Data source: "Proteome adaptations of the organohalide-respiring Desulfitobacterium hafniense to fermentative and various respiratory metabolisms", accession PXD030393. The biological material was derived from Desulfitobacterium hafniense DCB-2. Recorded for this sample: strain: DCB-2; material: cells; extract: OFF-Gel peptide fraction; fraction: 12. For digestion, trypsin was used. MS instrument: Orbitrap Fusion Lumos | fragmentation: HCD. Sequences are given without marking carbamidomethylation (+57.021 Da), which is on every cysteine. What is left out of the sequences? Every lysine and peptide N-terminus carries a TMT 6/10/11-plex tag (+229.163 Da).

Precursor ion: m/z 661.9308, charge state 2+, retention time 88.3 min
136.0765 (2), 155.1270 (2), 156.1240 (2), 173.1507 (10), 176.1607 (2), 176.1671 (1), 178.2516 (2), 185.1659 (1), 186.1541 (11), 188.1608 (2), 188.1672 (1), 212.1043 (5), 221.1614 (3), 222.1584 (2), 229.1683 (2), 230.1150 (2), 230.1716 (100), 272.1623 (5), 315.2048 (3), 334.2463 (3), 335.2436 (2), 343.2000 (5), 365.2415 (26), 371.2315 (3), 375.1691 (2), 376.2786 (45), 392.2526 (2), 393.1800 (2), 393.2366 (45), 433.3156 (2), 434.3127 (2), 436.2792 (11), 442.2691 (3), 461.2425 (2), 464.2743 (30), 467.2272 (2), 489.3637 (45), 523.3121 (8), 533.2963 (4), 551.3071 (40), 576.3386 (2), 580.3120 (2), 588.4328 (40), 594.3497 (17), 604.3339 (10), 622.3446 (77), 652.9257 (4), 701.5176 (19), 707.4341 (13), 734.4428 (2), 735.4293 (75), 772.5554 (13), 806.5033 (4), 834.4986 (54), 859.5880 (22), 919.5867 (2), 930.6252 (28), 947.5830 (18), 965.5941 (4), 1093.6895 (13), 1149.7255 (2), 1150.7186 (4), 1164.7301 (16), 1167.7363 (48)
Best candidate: YASAIVLK
Confidence: high, 99%
Modified residues: only the fixed ones
Monoisotopic mass: 1321.8375 Da
Precursor error: +7.2 ppm
Cleavages seen: 7 of 7
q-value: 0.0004
Taxon: Desulfitobacterium hafniense
Identified fragments: immonium Y (136.08), int ASA-H2O (212.10), int ASA (230.12), whole tag (230.17), int SAI (272.16), int ASAI (343.20), a1+ (365.24), int SAIV (371.23), y1+ (376.28), b1+ (393.24), a2+ (436.28), b2+ (464.27), y2+ (489.36), a3+ (523.31), b3-H2O+ (533.30), b3+ (551.31), y3+ (588.43), a4+ (594.35), b4-H2O+ (604.33), b4+ (622.34), precursor-H2O++ (652.93), y4+ (701.52), a5+ (707.43), b5+ (735.43), y5+ (772.56), a6+ (806.50), b6+ (834.50), y6+ (859.59), a7+ (919.59), y7+ (930.63), b7+ (947.58)